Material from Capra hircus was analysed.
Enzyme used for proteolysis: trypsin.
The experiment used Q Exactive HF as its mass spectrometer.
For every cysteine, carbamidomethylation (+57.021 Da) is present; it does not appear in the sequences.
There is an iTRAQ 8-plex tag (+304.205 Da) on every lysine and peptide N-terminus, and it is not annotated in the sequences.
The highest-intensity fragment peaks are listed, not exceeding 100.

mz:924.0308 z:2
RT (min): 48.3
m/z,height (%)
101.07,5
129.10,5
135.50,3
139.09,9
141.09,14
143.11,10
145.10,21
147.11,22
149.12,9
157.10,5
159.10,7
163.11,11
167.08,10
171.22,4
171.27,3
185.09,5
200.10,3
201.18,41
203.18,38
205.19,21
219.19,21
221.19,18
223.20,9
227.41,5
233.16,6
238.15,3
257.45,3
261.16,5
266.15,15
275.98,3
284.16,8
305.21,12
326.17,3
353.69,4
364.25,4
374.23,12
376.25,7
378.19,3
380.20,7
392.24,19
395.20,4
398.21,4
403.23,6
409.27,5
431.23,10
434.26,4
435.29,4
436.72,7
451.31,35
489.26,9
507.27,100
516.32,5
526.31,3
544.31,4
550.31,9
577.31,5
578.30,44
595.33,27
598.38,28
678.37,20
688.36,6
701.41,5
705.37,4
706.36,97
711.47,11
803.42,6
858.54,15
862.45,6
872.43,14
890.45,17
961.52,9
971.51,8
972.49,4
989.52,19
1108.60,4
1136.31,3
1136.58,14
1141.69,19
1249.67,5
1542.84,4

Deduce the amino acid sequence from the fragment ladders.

Precursor (2+) at m/z 924.0308: neutral mass 1846.047 Da.

The y ladder begins at 19.018 (water plus a proton) and is read from the C-terminus:
y1 451.31: +432.29 = K(+304.21)
y2 598.38: +147.07 = F
y3 711.47: +113.09 = L/I
y4 858.54: +147.07 = F
y ion 1141.69: +283.15 = a gap that could be P + W
Last y ion to whole peptide (MH+): 705.36 = unidentified residues

b ladder, starting at 1.007 for a proton, read from the N-terminus:
b1 392.24: +391.23 = S with the terminal +304.21
b2 507.27: +115.03 = D
b3 578.30: +71.03 = A
b4 706.36: +128.06 = Q
b5 803.42: +97.06 = P
b6 890.45: +87.03 = S
b7 989.52: +99.07 = V
b8 1136.58: +147.06 = F
b9 1249.67: +113.09 = L/I
The whole peptide (MH+ - H2O) lies 579.37 above the last b ion, matching a gap that could be F + K(+304.21)

It matches SDAQPSVFLFK, which is 1846.045 Da by calculation. Telling L from I takes more than these masses.

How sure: 99%
Assignments:
- y1, 451.31
- y2, 598.38
- y3, 711.47
- y4, 858.54
- y7, 1141.69
- b1, 392.24
- b2, 507.27
- b3, 578.30
- b4, 706.36
- b5, 803.42
- b6, 890.45
- b7, 989.52
- b8, 1136.58
- b9, 1249.67
- b2-H2O, 489.26
- b4-H2O, 688.36
- b6-H2O, 872.43
- b7-H2O, 971.51
- b7-NH3, 972.49
- a1, 364.25
- a3, 550.31
- a4, 678.37
- a6, 862.45
- a7, 961.52
- internal-PS-CO, 157.10
- internal-PS-H2O, 167.08
- internal-PS, 185.09
- internal-AQ, 200.10
- internal-PSVF, 431.23
- internal-PSVFL, 544.31
- Q immonium, 101.07
- tag ion, 305.21